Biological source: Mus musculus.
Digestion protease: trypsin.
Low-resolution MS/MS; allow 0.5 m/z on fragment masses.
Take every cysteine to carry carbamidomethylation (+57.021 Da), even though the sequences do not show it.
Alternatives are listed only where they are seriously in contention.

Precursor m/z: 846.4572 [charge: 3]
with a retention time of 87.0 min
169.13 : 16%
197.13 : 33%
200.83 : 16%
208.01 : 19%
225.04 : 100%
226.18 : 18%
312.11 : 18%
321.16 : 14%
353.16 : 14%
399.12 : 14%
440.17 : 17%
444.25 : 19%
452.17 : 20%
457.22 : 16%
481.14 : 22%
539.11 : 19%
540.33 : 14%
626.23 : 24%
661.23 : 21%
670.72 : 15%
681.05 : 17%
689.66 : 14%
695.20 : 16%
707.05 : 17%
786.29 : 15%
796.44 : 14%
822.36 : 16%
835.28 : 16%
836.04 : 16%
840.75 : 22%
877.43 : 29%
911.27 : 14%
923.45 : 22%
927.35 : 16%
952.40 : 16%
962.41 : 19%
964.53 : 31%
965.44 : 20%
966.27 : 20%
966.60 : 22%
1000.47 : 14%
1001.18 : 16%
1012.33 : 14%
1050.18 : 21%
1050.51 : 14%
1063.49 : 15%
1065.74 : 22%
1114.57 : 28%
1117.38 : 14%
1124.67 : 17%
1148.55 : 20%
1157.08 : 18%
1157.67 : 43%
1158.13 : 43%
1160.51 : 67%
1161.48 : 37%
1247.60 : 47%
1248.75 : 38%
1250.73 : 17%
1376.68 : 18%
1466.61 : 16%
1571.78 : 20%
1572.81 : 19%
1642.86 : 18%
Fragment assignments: y9 = 877.43, y10 = 964.53, y12 = 1160.51, y13 = 1247.60, y16 = 1571.78, y16^2+ = 786.29, y17 = 1642.86, y21^2+ = 1000.47, y25^2+ = 1157.08, b2 = 225.04, b3 = 312.11, b5 = 440.17, b6 = 539.11, b9 = 796.44, b11 = 966.60, b15^2+ = 689.66, b20^2+ = 952.40, a2 = 197.13, y11 or b12 = 1063.49, precursor-H2O^3+ = 840.75, y10 M+1 = 965.44, y12 M+1 = 1161.48, y13 M+1 = 1248.75, y16 M+1 = 1572.81
Candidate peptides:
  SHSAGVTVGVAPVKSPVSIEVTGSGSK (prob. 0.99)
Chemical formula: C109H185N31O38 | Theoretical neutral mass: 2536.3497 Da | Mass error: +0.0 ppm | Share of listed intensity explained: 47% | Protein's organism: Mus musculus | Order not shown by the fragments: S1-H2, A4-G5, T7-G9, P12-K14, P16-V17, I19-E20, V21-K27